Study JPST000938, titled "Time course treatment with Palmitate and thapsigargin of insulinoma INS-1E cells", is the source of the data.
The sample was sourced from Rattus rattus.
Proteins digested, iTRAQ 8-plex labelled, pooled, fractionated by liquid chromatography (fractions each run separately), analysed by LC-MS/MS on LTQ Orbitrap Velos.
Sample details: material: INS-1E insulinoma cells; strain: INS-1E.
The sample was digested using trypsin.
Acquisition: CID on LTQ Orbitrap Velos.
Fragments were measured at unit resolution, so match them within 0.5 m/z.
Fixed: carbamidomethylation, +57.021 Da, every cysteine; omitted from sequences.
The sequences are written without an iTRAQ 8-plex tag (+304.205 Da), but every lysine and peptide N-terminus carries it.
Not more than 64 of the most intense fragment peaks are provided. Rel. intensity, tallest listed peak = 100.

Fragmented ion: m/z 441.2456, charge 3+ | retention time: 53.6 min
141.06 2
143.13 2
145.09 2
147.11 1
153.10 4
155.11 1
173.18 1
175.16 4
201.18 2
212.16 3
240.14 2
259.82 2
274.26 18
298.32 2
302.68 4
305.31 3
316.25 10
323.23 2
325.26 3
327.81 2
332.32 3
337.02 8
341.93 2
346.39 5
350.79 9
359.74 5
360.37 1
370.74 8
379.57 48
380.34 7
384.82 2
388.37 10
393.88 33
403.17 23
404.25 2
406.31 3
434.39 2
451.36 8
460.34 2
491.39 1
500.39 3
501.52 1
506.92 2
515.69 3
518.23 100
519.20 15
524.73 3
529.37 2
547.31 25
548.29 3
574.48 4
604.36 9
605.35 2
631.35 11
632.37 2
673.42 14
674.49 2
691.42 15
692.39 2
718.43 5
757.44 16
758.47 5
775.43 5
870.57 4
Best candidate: ELGSLDEVR - confident, 99%
Monoisotopic mass: 1320.7192 Da
Bond coverage: 7 of 8
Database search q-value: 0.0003
Protein match: Biliverdin reductase A (Blvra, P46844)
Stretches of unproven order: E1-L2
Peak labels: 175.16 [y1]; 274.26 [y2]; 316.25 [y5²⁺]; 346.39 [b4²⁺]; 350.79 [y6-H2O²⁺]; 359.74 [y6²⁺]; 388.37 [y7²⁺]; 393.88 [b5-H2O²⁺]; 403.17 [y3]; 404.25 [y3+i]; 406.31 [a1]; 451.36 [b6-H2O²⁺]; 460.34 [b6²⁺]; 518.23 [y4]; 519.20 [y4+i]; 547.31 [b2]; 548.29 [b2+i]; 574.48 [b8²⁺]; 604.36 [b3]; 605.35 [b3+i]; 631.35 [y5]; 632.37 [y5+i]; 673.42 [b4-H2O]; 674.49 [b4-H2O+i]; 691.42 [b4]; 692.39 [b4+i]; 718.43 [y6]; 757.44 [y7-H2O]; 758.47 [y7-H2O+i]; 775.43 [y7]